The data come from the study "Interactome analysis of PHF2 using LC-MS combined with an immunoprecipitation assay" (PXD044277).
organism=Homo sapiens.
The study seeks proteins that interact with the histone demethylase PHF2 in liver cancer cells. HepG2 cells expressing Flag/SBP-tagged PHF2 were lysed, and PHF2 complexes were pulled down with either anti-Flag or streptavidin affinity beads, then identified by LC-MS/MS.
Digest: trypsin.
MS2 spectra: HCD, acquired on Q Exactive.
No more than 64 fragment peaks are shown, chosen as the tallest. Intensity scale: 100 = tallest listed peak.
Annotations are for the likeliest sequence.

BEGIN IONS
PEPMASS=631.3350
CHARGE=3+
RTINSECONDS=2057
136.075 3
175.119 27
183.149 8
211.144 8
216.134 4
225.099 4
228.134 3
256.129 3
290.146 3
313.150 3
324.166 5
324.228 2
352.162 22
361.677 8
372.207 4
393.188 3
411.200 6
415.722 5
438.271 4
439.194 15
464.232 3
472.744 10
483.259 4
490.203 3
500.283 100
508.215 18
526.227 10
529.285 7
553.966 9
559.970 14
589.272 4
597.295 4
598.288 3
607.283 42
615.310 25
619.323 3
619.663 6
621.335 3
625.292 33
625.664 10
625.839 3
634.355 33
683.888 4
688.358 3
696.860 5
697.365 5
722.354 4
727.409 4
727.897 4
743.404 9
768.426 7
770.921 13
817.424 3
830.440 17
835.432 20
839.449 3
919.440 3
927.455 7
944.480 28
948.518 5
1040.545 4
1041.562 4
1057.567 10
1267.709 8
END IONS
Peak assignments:
  175.12 y1 +R
  290.15 y2 +D
  500.28 y4 +PI
  615.31 y5 +D
  743.40 y6 +K
  372.21 y6^2+
  830.44 y7 +S
  415.72 y7^2+
  944.48 y8 +N
  472.74 y8^2+
  1057.57 y9 +L
  529.29 y9^2+
  1267.71 y11 +PL
  634.36 y11^2+
  683.89 y12^2+ +V
  727.41 y13^2+ +S
  770.92 y14^2+ +S
  839.45 y15^2+ +H
  559.97 y15^3+
  352.16 b3 +(+27.99)-SVH
  439.19 b4 +S
  526.23 b5 +S
  625.29 b6 +V
  313.15 b6^2+
  722.35 b7 +P
  361.68 b7^2+
  835.43 b8 +L
  948.52 b9 +L
  696.86 b13^2+
  483.26 y4-NH3
  597.30 y5-H2O
  598.29 y5-NH3
  927.46 y8-NH3
  464.23 y8-NH3^2+
  1040.55 y9-NH3
  625.84 y11-NH3^2+
  508.22 b5-H2O
  607.28 b6-H2O
  817.42 b8-H2O
  324.17 a3
  411.20 a4
  625.66 precursor-NH3^3+
  183.15 int. PL-CO
  211.14 int. PL
  216.13 int. SK
  225.10 int. HS
  228.13 int. LN
  324.23 int. PLL
  438.27 int. PLLN
  697.37 b13^2+ isotope
Shortlist:
* (+27.99)-SVHSSVPLLNSKDPIDR	0.90
Elemental formula: C81H134N24O28
Calculated mass: 1890.9799 Da
Precursor mass error: +1.7 ppm
Backbone bonds with an ion: 14 of 16
Neutral mass: 1890.983 Da